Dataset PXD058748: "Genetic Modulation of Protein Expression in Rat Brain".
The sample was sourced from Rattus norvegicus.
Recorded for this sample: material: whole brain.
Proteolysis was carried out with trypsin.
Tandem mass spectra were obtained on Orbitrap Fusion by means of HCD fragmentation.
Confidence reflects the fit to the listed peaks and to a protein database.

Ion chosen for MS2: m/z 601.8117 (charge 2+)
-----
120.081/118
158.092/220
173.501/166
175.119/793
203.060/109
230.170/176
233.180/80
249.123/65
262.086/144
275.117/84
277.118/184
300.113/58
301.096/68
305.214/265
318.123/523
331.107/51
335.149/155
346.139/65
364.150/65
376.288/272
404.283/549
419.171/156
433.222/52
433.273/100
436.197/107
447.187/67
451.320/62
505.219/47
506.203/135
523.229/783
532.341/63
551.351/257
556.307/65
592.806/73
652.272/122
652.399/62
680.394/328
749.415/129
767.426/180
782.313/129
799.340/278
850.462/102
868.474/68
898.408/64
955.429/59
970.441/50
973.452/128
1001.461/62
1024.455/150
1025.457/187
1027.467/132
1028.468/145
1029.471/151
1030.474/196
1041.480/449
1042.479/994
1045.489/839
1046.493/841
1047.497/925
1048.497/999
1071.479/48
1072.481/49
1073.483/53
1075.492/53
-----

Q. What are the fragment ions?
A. y1 175.119, y2 335.149, y3 436.197, y4 523.229, y5 652.272, y6 799.340, b1 404.283, b2 551.351, b3 680.394, b4 767.426, b5 868.474, y1-NH3 158.092, y2-NH3 318.123, y3-NH3 419.171, y4-H2O 505.219, y4-NH3 506.203, y6-NH3 782.313, b4-H2O 749.415, b5-H2O 850.462, a1 376.288, a3 652.399, parent-H2O(2+) 592.806, int. FES-H2O 346.139, int. FES 364.150, imm. F 120.081, intact tag 305.214

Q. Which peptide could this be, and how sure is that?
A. [TMTpro]-VFESTC[Carbamidomethyl]R - very strong, 99%

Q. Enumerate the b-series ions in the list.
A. b1, b2, b3, b4 and b5.

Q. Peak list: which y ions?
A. y1, y2, y3, y4, y5 and y6.

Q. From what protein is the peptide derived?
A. Leucine-rich PPR motif-containing protein, mitochondrial (Lrpprc, Q5SGE0), residues 107 to 113; it is shared, with other genes numbering 1.

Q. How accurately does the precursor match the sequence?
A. Theory gives m/z 601.8116; the error is then +0.2 ppm.